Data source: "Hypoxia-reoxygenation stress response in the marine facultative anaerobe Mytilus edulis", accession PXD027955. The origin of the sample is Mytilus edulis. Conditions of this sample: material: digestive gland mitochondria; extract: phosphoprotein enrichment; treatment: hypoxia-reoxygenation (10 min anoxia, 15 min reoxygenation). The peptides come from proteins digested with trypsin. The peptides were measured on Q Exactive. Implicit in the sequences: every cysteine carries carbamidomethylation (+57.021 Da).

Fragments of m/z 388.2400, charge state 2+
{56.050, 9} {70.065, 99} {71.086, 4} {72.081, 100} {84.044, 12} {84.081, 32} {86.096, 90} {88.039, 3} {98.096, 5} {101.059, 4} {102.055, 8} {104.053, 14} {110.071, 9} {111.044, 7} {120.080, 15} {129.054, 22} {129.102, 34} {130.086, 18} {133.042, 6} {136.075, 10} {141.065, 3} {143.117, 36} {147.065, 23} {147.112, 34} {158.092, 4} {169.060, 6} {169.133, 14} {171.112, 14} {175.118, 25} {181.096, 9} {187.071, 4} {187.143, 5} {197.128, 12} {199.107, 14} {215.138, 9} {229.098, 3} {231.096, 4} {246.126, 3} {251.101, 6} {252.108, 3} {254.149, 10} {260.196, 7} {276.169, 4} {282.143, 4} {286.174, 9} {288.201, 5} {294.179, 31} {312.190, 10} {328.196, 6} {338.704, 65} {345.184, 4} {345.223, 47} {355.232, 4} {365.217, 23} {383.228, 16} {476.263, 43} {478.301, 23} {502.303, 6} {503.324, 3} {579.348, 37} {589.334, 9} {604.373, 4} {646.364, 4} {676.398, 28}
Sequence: VPTLAFK (0.99)
Mods: none; Chemical formula: C38H62N8O9; Theoretical neutral mass: 774.4640 Da; Mass error: +1.9 ppm; Explained intensity: 66%; Bonds covered: 6 of 6; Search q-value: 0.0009; From protein: Transgelin (MEDL_38636, A0A8S3T4M4); Position in protein: 82-88; Species: Mytilus edulis; Precursor neutral mass: 774.465 Da
Annotation: 70.07 = imm. P; 72.08 = imm. V; 84.08 = imm. K-NH3; 86.10 = imm. L/I; 120.08 = imm. F; 129.10 = y1-H2O; 130.09 = y1-NH3; 147.11 = y1; 169.13 = a2; 171.11 = PT-CO internal; 181.10 = PT-H2O internal; 187.14 = TL-CO internal; 197.13 = b2; 199.11 = PT internal; 215.14 = TL internal; 276.17 = y2-H2O; 286.17 = TLA internal; 294.18 = y2; 312.19 = PTL internal; 338.70 = y6 2+; 365.22 = y3; 383.23 = PTLA internal; 478.30 = y4; 579.35 = y5; 676.40 = y6